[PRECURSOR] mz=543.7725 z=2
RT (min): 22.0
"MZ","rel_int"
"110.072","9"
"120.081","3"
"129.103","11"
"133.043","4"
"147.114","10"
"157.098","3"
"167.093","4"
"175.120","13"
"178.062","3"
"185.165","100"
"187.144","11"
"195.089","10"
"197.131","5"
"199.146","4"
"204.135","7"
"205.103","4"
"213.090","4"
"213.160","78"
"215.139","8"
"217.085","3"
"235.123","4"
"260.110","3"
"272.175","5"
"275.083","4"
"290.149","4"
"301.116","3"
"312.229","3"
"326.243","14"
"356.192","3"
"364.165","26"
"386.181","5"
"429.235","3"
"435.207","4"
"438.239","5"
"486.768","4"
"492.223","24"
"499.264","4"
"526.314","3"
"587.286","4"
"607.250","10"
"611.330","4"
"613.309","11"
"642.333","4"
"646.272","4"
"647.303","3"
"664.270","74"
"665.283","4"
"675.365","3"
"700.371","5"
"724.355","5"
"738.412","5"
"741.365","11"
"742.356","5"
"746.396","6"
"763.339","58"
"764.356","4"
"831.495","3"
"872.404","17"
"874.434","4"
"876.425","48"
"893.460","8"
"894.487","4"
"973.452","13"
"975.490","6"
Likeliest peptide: LTMQNLND[Dehydrated]R [very low]; else ITMQNLND[Dehydrated]R [very low]
Peak identities (best match): 175.120: y(1), 187.144: a(2), 197.131: b(2)-H2O, 215.139: b(2), 386.181: y(3), 499.264: y(4), 613.309: y(5), 741.365: y(6), 872.404: y(7), 973.452: y(8)

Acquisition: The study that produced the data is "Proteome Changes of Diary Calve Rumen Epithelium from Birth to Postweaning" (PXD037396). In terms of species, the sample is from Bos taurus. Sample details: strain: Holstein; material: rumen epithelium. The proteins were cleaved with trypsin. The instrument in this experiment was Q Exactive HF; ions were fragmented by HCD.